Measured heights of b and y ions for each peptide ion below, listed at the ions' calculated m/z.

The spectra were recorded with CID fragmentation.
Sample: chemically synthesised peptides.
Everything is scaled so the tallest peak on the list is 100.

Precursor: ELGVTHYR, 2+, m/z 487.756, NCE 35
moz 175.12; ab 6; ann y1
moz 243.13; ab 8; ann b2
moz 288.65; ab 9; ann y4^2+
moz 300.16; ab 9; ann b3
moz 338.18; ab 22; ann y2
moz 366.69; ab 69; ann y6^2+
moz 399.22; ab 11; ann b4
moz 423.24; ab 29; ann y7^2+
moz 475.24; ab 20; ann y3
moz 500.27; ab 2; ann b5
moz 576.29; ab 100; ann y4
moz 637.33; ab 8; ann b6
moz 675.36; ab 6; ann y5
moz 732.38; ab 68; ann y6
moz 800.39; ab 5; ann b7

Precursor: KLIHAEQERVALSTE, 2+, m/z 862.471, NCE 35
moz 336.14; ab 2; ann y3
moz 355.27; ab 6; ann b3
moz 449.22; ab 3; ann y4
moz 475.26; ab 3; ann b8^2+
moz 492.33; ab 15; ann b4
moz 520.26; ab 2; ann y5
moz 553.31; ab 6; ann b9^2+
moz 563.37; ab 10; ann b5
moz 602.84; ab 8; ann b10^2+
moz 616.81; ab 2; ann y11^2+
moz 619.33; ab 3; ann y6
moz 638.36; ab 39; ann b11^2+
moz 685.34; ab 31; ann y12^2+
moz 692.41; ab 11; ann b6
moz 694.90; ab 100; ann b12^2+
moz 738.42; ab 56; ann b13^2+
moz 741.88; ab 21; ann y13^2+
moz 775.43; ab 20; ann y7
moz 788.94; ab 54; ann b14^2+
moz 798.42; ab 27; ann y14^2+
moz 820.47; ab 6; ann b7
moz 904.47; ab 9; ann y8
moz 949.51; ab 14; ann b8
moz 1032.53; ab 18; ann y9
moz 1105.61; ab 8; ann b9
moz 1161.57; ab 34; ann y10
moz 1204.68; ab 8; ann b10
moz 1232.61; ab 50; ann y11
moz 1275.72; ab 10; ann b11
moz 1369.67; ab 43; ann y12
moz 1388.80; ab 6; ann b12
moz 1482.75; ab 6; ann y13
moz 1595.84; ab 2; ann y14

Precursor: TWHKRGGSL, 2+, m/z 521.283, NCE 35
moz 288.13; ab 8; ann b2
moz 355.20; ab 1; ann b5^2+
moz 377.72; ab 100; ann y7^2+
moz 412.22; ab 4; ann b7^2+
moz 425.19; ab 12; ann b3
moz 455.74; ab 11; ann b8^2+
moz 470.76; ab 13; ann y8^2+
moz 489.28; ab 13; ann y5
moz 553.29; ab 2; ann b4
moz 617.37; ab 24; ann y6
moz 709.39; ab 2; ann b5
moz 754.43; ab 31; ann y7
moz 766.41; ab 1; ann b6

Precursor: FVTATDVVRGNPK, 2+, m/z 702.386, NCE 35
moz 244.17; ab 25; ann y2
moz 247.14; ab 11; ann b2
moz 348.19; ab 13; ann b3
moz 358.21; ab 3; ann y3
moz 385.24; ab 6; ann y7^2+
moz 415.23; ab 17; ann y4
moz 419.23; ab 3; ann b4
moz 442.75; ab 5; ann y8^2+
moz 493.27; ab 15; ann y9^2+
moz 495.27; ab 4; ann b9^2+
moz 520.28; ab 5; ann b5
moz 523.79; ab 2; ann b10^2+
moz 528.79; ab 18; ann y10^2+
moz 571.33; ab 31; ann y5
moz 579.32; ab 100; ann y11^2+
moz 629.33; ab 27; ann b12^2+
moz 635.30; ab 15; ann b6
moz 670.40; ab 90; ann y6
moz 734.37; ab 5; ann b7
moz 769.47; ab 61; ann y7
moz 833.44; ab 3; ann b8
moz 884.49; ab 47; ann y8
moz 985.54; ab 55; ann y9
moz 989.54; ab 20; ann b9
moz 1046.56; ab 7; ann b10
moz 1056.58; ab 25; ann y10
moz 1157.63; ab 49; ann y11
moz 1160.61; ab 87; ann b11
moz 1257.66; ab 4; ann b12

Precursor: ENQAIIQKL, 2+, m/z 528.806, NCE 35
moz 244.09; ab 3; ann b2
moz 260.20; ab 25; ann y2
moz 372.15; ab 6; ann b3
moz 388.26; ab 28; ann y3
moz 407.26; ab 4; ann y7^2+
moz 443.19; ab 7; ann b4
moz 463.26; ab 24; ann b8^2+
moz 464.28; ab 2; ann y8^2+
moz 501.34; ab 100; ann y4
moz 556.27; ab 21; ann b5
moz 614.42; ab 20; ann y5
moz 669.36; ab 10; ann b6
moz 685.46; ab 15; ann y6
moz 797.42; ab 12; ann b7
moz 813.52; ab 6; ann y7
moz 925.51; ab 3; ann b8

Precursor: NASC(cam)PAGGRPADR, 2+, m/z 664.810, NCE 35
moz 273.12; ab 6; ann b3
moz 290.15; ab 3; ann y2
moz 364.69; ab 3; ann y7^2+
moz 448.74; ab 14; ann y9^2+
moz 458.24; ab 34; ann y4
moz 520.24; ab 3; ann b11^2+
moz 528.75; ab 8; ann y10^2+
moz 572.27; ab 12; ann y11^2+
moz 601.24; ab 3; ann b6
moz 607.79; ab 8; ann y12^2+
moz 658.26; ab 6; ann b7
moz 715.28; ab 2; ann b8
moz 728.38; ab 2; ann y7
moz 871.38; ab 48; ann b9
moz 896.47; ab 5; ann y9
moz 968.44; ab 3; ann b10
moz 1039.47; ab 12; ann b11
moz 1154.50; ab 100; ann b12

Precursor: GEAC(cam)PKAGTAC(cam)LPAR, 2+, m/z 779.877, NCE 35
moz 258.11; ab 3; ann b3
moz 343.21; ab 9; ann y3
moz 386.18; ab 2; ann b8^2+
moz 418.14; ab 4; ann b4
moz 456.29; ab 4; ann y4
moz 515.19; ab 1; ann b5
moz 522.78; ab 6; ann y10^2+
moz 552.23; ab 1; ann b11^2+
moz 571.31; ab 50; ann y11^2+
moz 608.78; ab 3; ann b12^2+
moz 616.32; ab 7; ann y5
moz 643.29; ab 5; ann b6
moz 651.33; ab 25; ann y12^2+
moz 687.36; ab 100; ann y6
moz 692.82; ab 2; ann b14^2+
moz 714.32; ab 17; ann b7
moz 751.37; ab 7; ann y14^2+
moz 771.35; ab 64; ann b8
moz 788.41; ab 5; ann y7
moz 845.43; ab 52; ann y8
moz 872.39; ab 2; ann b9
moz 916.47; ab 46; ann y9
moz 943.43; ab 2; ann b10
moz 1044.56; ab 7; ann y10
moz 1103.46; ab 2; ann b11
moz 1141.61; ab 63; ann y11
moz 1216.54; ab 10; ann b12
moz 1384.63; ab 2; ann b14

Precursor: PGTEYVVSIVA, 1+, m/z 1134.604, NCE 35
moz 385.17; ab 4; ann b4
moz 548.24; ab 8; ann b5
moz 647.30; ab 29; ann b6
moz 746.37; ab 61; ann b7
moz 833.40; ab 20; ann b8
moz 946.49; ab 34; ann b9
moz 1045.56; ab 100; ann b10

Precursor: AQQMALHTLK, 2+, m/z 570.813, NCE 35
moz 200.10; ab 26; ann b2
moz 260.20; ab 8; ann y2
moz 328.16; ab 21; ann b3
moz 361.24; ab 25; ann y3
moz 407.24; ab 2; ann y7^2+
moz 441.22; ab 5; ann b8^2+
moz 459.20; ab 10; ann b4
moz 471.27; ab 21; ann y8^2+
moz 497.76; ab 6; ann b9^2+
moz 498.30; ab 47; ann y4
moz 530.24; ab 10; ann b5
moz 535.29; ab 12; ann y9^2+
moz 611.39; ab 33; ann y5
moz 643.32; ab 11; ann b6
moz 682.42; ab 57; ann y6
moz 780.38; ab 23; ann b7
moz 813.47; ab 75; ann y7
moz 881.43; ab 11; ann b8
moz 941.52; ab 100; ann y8
moz 994.51; ab 20; ann b9

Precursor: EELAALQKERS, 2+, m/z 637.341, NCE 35
moz 259.09; ab 18; ann b2
moz 262.15; ab 15; ann y2
moz 372.18; ab 15; ann b3
moz 380.72; ab 3; ann y6^2+
moz 391.19; ab 26; ann y3
moz 416.24; ab 12; ann y7^2+
moz 443.21; ab 6; ann b4
moz 451.76; ab 24; ann y8^2+
moz 508.30; ab 100; ann y9^2+
moz 514.25; ab 12; ann b5
moz 519.29; ab 38; ann y4
moz 572.82; ab 24; ann y10^2+
moz 584.82; ab 65; ann b10^2+
moz 627.33; ab 9; ann b6
moz 647.35; ab 50; ann y5
moz 755.39; ab 3; ann b7
moz 760.43; ab 65; ann y6
moz 831.47; ab 71; ann y7
moz 902.51; ab 47; ann y8
moz 1012.53; ab 6; ann b9
moz 1015.59; ab 12; ann y9

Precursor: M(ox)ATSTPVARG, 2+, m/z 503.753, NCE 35
moz 219.08; ab 100; ann b2
moz 232.14; ab 4; ann y2
moz 303.18; ab 17; ann y3
moz 320.13; ab 42; ann b3
moz 407.16; ab 12; ann b4
moz 430.24; ab 8; ann y9^2+
moz 466.24; ab 29; ann b9^2+
moz 499.30; ab 71; ann y5
moz 600.35; ab 38; ann y6
moz 687.38; ab 92; ann y7
moz 788.43; ab 83; ann y8
moz 859.46; ab 4; ann y9

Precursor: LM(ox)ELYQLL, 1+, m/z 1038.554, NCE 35
moz 390.17; ab 3; ann b3
moz 503.25; ab 6; ann b4
moz 536.31; ab 2; ann y4
moz 649.39; ab 1; ann y5
moz 666.32; ab 11; ann b5
moz 778.43; ab 4; ann y6
moz 794.38; ab 31; ann b6
moz 907.46; ab 100; ann b7
moz 925.47; ab 1; ann y7